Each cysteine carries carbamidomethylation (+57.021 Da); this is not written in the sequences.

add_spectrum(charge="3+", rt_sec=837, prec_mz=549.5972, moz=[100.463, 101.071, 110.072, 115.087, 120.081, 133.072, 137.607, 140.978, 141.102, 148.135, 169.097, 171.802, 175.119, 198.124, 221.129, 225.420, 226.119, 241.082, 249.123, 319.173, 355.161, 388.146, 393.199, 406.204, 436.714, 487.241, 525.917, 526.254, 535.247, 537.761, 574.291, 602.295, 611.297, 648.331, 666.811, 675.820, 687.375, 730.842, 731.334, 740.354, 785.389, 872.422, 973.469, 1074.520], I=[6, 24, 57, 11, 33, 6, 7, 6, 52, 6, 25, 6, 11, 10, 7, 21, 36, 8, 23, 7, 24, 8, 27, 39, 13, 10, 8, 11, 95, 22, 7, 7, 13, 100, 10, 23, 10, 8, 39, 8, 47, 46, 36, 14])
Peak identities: imm Q (101.071), imm H (110.072), imm F (120.081), a(2) (141.102), b(2) (169.097), y(1) (175.119), int. PQ-CO (198.124), int. FT-CO (221.129), int. PQ (226.119), int. FT (249.123), y(3) (319.173), int. PQE (355.161), y(7) 2+ (393.199), y(4) (406.204), y(8) 2+ (436.714), y(9) 2+ (487.241), y(14) 3+ (525.917), y(14) 3+ iso1 (526.254), y(5) (535.247), y(10) 2+ (537.761), y(11)-H2O 2+ (602.295), y(11) 2+ (611.297), y(6) (648.331), y(12)-H2O 2+ (666.811), y(12) 2+ (675.820), y(13)-H2O 2+ (730.842), y(13)-NH3 2+ (731.334), y(7) (785.389), y(8) (872.422), y(9) (973.469), y(10) (1074.520)
Suggested sequence: APQEFTTSHLESGSR
Conf.: secure, 99%
Mods: none
Mass error: +0.1 ppm
Backbone bonds with an ion: 13 of 14
Source protein: ADP-dependent glucokinase (Adpgk, Q8VDL4)
Residues: 429-443
Protein's organism: Mus musculus
Precursor neutral mass: 1645.770 Da
Order not fixed by the main ion series: G13-S14

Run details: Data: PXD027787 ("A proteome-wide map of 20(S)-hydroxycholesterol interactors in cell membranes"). The sample under study is from Mus musculus. Biotinylated probe pulldowns from NIH3T3 cell lysates; on-bead reduction, alkylation and trypsin digestion; C18 stage-tip desalting; TMT6/TMT10 labelling or label-free; Orbitrap Eclipse with real-time search and Q Exactive HF. The sample: strain: NIH3T3; material: cell lysate; extract: biotinylated 20(S)-hydroxycholesterol probe pulldown. Proteolytic enzyme: trypsin. The experiment used HCD for fragmentation.